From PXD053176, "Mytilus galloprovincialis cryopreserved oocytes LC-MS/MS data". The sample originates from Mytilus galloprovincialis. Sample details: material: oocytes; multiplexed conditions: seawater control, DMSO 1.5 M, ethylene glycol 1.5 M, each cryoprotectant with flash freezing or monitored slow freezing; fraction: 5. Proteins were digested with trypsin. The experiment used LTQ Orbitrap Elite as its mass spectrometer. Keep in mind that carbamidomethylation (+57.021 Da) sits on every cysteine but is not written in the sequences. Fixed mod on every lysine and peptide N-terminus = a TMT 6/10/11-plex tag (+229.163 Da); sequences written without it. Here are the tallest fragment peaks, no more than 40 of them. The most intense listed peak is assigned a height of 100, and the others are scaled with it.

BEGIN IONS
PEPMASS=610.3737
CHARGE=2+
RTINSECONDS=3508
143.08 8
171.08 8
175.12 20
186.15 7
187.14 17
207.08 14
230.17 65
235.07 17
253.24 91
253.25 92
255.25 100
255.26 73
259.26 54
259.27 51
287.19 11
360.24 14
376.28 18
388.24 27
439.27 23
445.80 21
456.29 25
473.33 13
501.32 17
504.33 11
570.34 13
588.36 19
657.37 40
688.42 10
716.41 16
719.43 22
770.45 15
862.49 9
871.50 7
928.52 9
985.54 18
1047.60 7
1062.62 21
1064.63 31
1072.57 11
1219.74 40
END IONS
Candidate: GTISQQK
ID confidence: confident
PTMs: only the fixed ones
Formula: C47[13C]8H96N12[15N]2O16
Theoretical neutral mass: 1218.7338 Da
Precursor mass error: -0.8 ppm
Matched intensity: 26%
Bond coverage: 6 of 6
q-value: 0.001
From protein: Mitochondrial 2-oxodicarboxylate carrier (MGAL_10B053799, A0A8B6GAI8)
Position in protein: 151-157
Taxon: Mytilus galloprovincialis
Residues whose order the peaks leave open: none
Fragment ions: whole tag (230.17); b(1) (287.19); a(2) (360.24); y(1) (376.28); b(2) (388.24); a(3) (473.33); b(3) (501.32); y(2) (504.33); b(4) (588.36); a(5) (688.42); b(5) (716.41); y(4) (719.43); p (1219.74)